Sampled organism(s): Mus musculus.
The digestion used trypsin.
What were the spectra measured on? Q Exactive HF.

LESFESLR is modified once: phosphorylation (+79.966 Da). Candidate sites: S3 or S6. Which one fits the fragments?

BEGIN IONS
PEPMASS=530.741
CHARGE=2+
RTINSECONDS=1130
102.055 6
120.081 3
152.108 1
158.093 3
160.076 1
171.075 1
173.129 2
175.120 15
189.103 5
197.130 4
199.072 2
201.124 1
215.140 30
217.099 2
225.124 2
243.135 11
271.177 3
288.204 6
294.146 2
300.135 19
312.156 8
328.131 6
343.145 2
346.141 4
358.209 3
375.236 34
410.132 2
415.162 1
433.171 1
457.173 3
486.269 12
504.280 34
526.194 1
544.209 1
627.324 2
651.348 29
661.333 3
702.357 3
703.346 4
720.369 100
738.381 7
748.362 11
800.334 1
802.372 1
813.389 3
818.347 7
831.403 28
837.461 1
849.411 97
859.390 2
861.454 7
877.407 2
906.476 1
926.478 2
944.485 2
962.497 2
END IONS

S3 is the site: LES(ph)FESLR. What is seen for y3 at 375.236, y4 at 504.280 and y5 at 651.348 fits S3 and does not fit S6.

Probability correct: 0.99
Interpreted peaks: 175.120 [y1], 288.204 [y2], 375.236 [y3], 504.280 [y4], 651.348 [y5], 818.347 [y6], 243.135 [b2], 410.132 [b3], 158.093 [y1-NH3], 271.177 [y2-NH3], 358.209 [y3-NH3], 486.269 [y4-H2O], 720.369 [y6-H3PO4], 800.334 [y6-H2O], 849.411 [y7-H3PO4], 225.124 [b2-H2O], 312.156 [b3-H3PO4], 215.140 [a2], 173.129 [internal SL-CO], 201.124 [internal SL], 102.055 [immonium E], 120.081 [immonium F]